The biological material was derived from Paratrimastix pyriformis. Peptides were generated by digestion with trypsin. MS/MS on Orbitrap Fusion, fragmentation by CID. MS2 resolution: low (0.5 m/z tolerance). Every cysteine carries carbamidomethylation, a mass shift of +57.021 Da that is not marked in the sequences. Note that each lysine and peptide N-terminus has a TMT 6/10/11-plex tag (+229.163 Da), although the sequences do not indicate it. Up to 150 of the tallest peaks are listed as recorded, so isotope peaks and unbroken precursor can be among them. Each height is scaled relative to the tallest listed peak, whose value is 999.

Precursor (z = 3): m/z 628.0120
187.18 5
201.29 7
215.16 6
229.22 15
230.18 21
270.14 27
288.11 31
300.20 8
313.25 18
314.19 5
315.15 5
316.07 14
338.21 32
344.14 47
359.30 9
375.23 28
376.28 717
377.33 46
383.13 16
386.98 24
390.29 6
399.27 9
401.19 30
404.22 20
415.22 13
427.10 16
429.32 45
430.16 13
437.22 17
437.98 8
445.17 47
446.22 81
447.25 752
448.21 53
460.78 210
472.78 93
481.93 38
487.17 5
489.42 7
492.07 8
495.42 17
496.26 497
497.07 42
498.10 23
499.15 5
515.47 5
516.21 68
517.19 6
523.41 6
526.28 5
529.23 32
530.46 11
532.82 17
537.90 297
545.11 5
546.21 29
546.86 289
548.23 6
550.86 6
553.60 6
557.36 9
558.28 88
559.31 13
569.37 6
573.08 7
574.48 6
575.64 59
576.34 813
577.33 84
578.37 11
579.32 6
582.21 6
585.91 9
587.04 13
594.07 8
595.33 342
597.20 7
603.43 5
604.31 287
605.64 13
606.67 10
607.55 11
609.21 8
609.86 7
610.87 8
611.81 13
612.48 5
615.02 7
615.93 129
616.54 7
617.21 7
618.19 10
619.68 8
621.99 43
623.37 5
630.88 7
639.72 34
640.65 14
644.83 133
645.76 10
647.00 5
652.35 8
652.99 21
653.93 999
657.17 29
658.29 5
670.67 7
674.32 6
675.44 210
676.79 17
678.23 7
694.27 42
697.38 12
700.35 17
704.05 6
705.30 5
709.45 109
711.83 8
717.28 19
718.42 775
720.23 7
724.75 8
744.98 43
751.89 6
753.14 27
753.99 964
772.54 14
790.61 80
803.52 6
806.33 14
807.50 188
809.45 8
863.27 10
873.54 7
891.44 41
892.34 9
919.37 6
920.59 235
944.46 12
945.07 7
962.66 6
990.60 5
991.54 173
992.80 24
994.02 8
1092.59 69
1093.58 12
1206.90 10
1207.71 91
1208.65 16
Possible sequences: {"DFSDILATDVEAK": 0.99}
Modified residues: only the fixed ones; Calculated mass: 1881.0137 Da; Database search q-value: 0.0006; Source protein: Nucleolar protein 58 (PAPYR_4660, A0ABQ8URK7); Protein's organism: Paratrimastix pyriformis; Measured neutral mass: 1881.014 Da
Annotated peaks: 338.21: y4++; 376.28: y1; 377.33: y1 13C; 429.32: y2-H2O; 430.16: y2-H2O 13C; 446.22: y6++; 447.25: y2; 448.21: y2 13C; 460.78: b6++; 472.78: y7-H2O++; 481.93: y7++; 496.26: b7++; 537.90: b8-H2O++; 546.86: b8++; 558.28: y3-H2O; 559.31: y3-H2O 13C; 576.34: y3; 577.33: y3 13C; 595.33: y9++ or b9-H2O++; 604.31: b9++; 644.83: b10-H2O++; 653.93: b10++; 675.44: y4; 694.27: b4; 709.45: b11-H2O++; 718.42: b11++; 744.98: b12-H2O++; 753.99: b12++; 790.61: y5; 807.50: b5; 891.44: y6; 892.34: y6 13C; 920.59: b6; 991.54: b7; 1092.59: b8; 1093.58: b8 13C; 1207.71: b9; 1208.65: b9 13C